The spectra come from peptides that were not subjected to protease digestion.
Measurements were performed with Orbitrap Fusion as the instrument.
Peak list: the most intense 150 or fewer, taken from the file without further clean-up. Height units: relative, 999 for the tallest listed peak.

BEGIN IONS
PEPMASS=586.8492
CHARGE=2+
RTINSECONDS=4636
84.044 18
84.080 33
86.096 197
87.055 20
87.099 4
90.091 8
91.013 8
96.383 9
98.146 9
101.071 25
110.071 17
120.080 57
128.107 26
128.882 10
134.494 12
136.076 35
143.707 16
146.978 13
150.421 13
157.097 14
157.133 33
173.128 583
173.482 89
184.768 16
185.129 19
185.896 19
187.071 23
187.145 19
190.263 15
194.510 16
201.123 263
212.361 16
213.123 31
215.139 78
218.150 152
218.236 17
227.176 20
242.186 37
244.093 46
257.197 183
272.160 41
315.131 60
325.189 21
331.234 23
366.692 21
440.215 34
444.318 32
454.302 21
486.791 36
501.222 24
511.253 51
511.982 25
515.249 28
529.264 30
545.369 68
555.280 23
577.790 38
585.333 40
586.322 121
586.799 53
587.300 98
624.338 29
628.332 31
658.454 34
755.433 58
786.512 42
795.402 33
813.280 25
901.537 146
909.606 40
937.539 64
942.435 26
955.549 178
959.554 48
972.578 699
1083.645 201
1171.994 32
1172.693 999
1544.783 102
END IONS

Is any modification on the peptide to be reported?
Negative.

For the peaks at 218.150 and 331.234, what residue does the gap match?
A difference of 113.084 is observed; it matches leucine or isoleucine (L/I), residue mass 113.084.

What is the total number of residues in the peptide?
11 amino acid residues.

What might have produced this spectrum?
SIADQITLLKA
How sure: firm, 99%

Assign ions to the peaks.
84.044: imm(Q-NH3) | 84.080: imm(K-NH3) | 86.096: imm(L/I) | 87.099: imm(L/I) iso1 | 101.071: imm(Q) | 157.133: int. IA-CO | 173.128: a2 | 185.129: int. IA | 187.071: int. AD | 187.145: int. IT-CO | 201.123: b2 | 215.139: int. IT | 218.150: y2 | 227.176: int. LL | 242.186: int. LK | 244.093: int. DQ | 272.160: b3 | 315.131: int. ADQ | 331.234: y3 | 444.318: y4 | 486.791: y9^2+ | 515.249: b5 | 545.369: y5 | 628.332: b6 | 658.454: y6 | 786.512: y7 | 901.537: y8 | 937.539: b9-H2O | 955.549: b9 | 972.578: y9 | 1083.645: b10 | 1172.693: precursor